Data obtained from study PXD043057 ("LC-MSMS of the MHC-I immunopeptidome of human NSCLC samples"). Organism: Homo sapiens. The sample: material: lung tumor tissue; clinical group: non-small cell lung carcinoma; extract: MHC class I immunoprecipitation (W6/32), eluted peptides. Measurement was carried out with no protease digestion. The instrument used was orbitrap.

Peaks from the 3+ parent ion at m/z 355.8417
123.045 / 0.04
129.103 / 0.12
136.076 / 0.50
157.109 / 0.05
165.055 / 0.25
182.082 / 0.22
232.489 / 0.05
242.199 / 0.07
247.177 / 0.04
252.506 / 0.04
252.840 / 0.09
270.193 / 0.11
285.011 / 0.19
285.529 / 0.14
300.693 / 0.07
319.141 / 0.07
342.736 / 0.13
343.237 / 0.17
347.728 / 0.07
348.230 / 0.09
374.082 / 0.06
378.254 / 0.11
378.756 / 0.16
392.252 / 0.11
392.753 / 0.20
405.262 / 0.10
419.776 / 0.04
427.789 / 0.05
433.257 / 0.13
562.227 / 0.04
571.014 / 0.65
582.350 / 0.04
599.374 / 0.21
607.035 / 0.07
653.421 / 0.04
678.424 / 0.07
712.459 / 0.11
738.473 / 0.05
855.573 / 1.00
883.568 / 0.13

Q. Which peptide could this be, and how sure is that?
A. RIYAGGEHY
Certainty: 0.99

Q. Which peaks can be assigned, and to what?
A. 182.082 y1; 319.141 y2; 562.227 y5; 270.193 b2; 433.257 b3; 242.199 a2; 405.262 a3; 136.076 Y immonium

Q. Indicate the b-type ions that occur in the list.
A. b2 and b3.

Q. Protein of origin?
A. Zinc finger protein 195 (ZNF195, O14628), residues 319 to 327.

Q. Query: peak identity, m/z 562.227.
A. m/z 562.227 represents y5, namely the last 5 residues (GGEHY), charge 1+.

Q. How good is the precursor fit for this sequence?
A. We calculate m/z 355.8419, so the error is -0.6 ppm.